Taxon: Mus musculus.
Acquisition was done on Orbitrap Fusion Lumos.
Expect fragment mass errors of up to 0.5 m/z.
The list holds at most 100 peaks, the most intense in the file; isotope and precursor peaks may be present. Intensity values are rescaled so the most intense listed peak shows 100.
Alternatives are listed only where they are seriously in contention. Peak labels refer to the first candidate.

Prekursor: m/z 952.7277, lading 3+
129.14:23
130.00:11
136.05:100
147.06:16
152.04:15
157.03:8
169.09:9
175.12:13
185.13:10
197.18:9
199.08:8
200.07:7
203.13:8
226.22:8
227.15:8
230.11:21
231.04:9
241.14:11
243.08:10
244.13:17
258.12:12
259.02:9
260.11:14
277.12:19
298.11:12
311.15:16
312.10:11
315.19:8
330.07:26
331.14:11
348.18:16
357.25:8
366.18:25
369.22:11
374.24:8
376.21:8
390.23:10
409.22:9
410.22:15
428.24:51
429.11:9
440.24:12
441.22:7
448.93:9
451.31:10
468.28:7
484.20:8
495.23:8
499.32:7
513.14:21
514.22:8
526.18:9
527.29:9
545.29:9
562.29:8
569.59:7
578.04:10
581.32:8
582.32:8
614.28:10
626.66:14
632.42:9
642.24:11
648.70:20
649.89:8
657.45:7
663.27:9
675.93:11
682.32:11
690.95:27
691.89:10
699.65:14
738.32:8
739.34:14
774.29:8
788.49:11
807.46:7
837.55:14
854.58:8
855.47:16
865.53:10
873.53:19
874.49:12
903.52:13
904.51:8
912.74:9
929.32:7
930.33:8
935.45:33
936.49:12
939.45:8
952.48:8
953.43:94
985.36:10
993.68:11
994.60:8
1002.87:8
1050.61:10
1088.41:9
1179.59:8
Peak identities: 147.06 -> y1, 260.11 -> y2, 374.24 -> y3, 632.42 -> y5, 788.49 -> y6, 935.45 -> y7, 468.28 -> y7++, 1050.61 -> y8, 1179.59 -> y9, 203.13 -> b2, 366.18 -> b3, 513.14 -> b4, 357.25 -> y3-NH3, 642.24 -> b5 or b11++, 136.05 -> imm(Y), 514.22 -> b4 iso1, 936.49 -> y7 iso1
Match: SDYM(+15.99)EIQEGVNNS(+79.97)NEDFREENLK
Confidence: almost certain
Modified residues: oxidation on M4 and phosphorylation on S13
Formula: C114H175N32O50PS
Monoisotopic mass: 2855.1593 Da
Precursor error: +0.7 ppm
Intensity explained: 23%
Precursor neutral mass: 2855.161 Da
Order not fixed by the main ion series: S1-D2, E5-N14